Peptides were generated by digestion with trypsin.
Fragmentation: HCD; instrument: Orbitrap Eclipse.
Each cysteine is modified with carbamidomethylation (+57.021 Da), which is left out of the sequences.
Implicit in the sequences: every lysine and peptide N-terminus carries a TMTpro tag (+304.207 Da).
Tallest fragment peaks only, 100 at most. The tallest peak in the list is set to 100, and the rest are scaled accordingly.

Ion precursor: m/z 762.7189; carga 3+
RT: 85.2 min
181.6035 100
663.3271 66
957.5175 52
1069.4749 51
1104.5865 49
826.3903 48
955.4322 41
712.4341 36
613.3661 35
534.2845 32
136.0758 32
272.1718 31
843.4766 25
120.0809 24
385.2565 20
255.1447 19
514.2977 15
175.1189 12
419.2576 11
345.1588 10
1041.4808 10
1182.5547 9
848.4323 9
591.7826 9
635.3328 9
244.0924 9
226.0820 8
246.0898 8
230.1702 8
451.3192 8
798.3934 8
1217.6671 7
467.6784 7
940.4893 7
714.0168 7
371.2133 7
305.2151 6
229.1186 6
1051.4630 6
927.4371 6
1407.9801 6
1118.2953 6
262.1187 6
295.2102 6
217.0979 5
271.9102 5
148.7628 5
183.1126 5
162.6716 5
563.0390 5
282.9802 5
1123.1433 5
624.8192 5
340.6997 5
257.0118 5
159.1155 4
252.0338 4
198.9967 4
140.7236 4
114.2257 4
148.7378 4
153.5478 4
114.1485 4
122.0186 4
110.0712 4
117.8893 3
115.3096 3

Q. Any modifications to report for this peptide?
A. No modifications to list.

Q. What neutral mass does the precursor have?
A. M = (m/z − 1.00728) × 3 = 2285.135 Da.

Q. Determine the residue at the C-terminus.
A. Arginine, written R.

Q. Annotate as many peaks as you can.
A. 120.08 Imm-F; 136.08 Imm-Y; 175.12 y1; 226.08 int EN-H2O; 229.12 int VE; 244.09 int EN; 246.09 int NM; 255.14 y2-NH3; 262.12 int FN; 272.17 y2; 305.22 intact tag; 345.16 int NMV; 385.26 y3; 419.26 b1; 514.30 y4; 534.28 b2; 613.37 y5; 635.33 a3; 663.33 b3; 712.43 y6; 798.39 a4; 826.39 b4; 843.48 y7; 927.44 a5; 940.49 y8-NH3; 955.43 b5; 957.52 y8; 1041.48 a6; 1051.46 b6-H2O; 1069.47 b6; 1104.59 y9; 1182.55 b7; 1217.67 y10

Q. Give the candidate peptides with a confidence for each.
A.
1) NDEYENLFNMVVEIPR | 0.99

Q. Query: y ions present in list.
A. y1, y2, y3, y4, y5, y6, y7, y8, y9 and y10.